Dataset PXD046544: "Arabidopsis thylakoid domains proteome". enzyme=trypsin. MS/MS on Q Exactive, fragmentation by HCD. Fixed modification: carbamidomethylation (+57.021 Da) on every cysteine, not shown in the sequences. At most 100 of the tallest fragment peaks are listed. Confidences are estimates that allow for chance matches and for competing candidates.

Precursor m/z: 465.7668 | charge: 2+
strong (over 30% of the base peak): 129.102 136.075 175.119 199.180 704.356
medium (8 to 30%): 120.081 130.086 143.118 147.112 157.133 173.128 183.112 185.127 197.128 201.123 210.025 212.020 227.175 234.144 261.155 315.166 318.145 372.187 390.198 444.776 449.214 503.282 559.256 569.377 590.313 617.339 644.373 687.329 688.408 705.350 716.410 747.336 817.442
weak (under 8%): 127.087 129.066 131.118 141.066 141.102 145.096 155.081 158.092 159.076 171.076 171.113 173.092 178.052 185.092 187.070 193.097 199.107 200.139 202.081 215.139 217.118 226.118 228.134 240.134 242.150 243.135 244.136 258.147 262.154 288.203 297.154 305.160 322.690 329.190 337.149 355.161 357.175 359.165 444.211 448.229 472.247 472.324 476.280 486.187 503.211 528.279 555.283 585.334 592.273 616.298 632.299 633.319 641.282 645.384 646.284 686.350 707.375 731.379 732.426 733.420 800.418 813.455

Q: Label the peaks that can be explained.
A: y1 = 147.112, y2 = 261.155, y3 = 390.198, y4 = 503.282, y5 = 590.313, y6 = 704.356, y7 = 817.442, b2 = 227.175, y1-H2O = 129.102, y1-NH3 = 130.086, y3-H2O = 372.187, y6-H2O = 686.350, y6-NH3 = 687.329, y7-NH3 = 800.418, a2 = 199.180, int LNS-H2O = 297.154, int LNS = 315.166, int IEN = 357.175, int NSIE = 444.211

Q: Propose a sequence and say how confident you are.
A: LLNSIENK, very strong